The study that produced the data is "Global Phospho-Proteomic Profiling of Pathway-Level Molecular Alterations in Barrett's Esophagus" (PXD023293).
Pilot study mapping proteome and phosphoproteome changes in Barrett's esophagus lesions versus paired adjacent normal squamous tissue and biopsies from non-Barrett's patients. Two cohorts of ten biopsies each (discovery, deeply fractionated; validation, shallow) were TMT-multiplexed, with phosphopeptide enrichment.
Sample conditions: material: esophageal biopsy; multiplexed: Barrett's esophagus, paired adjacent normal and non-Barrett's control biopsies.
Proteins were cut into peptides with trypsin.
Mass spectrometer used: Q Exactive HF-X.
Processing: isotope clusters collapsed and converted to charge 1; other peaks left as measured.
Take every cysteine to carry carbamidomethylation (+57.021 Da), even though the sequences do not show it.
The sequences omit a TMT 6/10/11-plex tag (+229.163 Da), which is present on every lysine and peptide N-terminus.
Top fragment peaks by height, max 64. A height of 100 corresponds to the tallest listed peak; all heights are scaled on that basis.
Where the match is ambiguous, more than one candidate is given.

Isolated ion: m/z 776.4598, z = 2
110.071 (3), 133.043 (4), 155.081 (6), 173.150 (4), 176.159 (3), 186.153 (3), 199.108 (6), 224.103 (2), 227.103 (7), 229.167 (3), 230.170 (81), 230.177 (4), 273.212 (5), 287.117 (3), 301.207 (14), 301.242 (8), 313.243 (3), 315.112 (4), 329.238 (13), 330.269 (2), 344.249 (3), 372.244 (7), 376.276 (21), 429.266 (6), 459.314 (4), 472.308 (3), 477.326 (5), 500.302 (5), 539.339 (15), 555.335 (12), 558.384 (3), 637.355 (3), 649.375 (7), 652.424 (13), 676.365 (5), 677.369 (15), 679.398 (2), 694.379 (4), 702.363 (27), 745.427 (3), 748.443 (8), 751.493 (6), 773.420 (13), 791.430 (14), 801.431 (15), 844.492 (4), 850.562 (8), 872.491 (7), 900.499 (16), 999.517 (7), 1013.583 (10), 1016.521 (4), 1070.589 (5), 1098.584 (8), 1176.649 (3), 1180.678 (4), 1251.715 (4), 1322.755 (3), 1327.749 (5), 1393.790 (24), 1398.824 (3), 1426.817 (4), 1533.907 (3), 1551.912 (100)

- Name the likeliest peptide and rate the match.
  AAGASDVVLYK
Confidence: confident, 99%
Competing matches: n/a

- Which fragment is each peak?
  230.170 [cleaved tag]; 273.212 [a1]; 301.207 [b1]; 344.249 [a2]; 372.244 [b2]; 376.276 [y1]; 429.266 [b3]; 472.308 [a4]; 500.302 [b4]; 539.339 [y2]; 652.424 [y3]; 702.363 [b6]; 751.493 [y4]; 801.431 [b7]; 850.562 [y5]; 900.499 [b8]; 1013.583 [b9]; 1176.649 [b10]; 1180.678 [y9]; 1251.715 [y10]; 1551.912 [parent]

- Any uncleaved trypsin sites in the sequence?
  Count: 0.

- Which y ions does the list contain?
  y1, y2, y3, y4, y5, y9 and y10.

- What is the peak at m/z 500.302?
  m/z 500.302 is b4: the first 4 residues (AAGA), charge 1+.

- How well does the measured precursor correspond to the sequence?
  Error -1.5 ppm vs. calculated m/z 776.4610.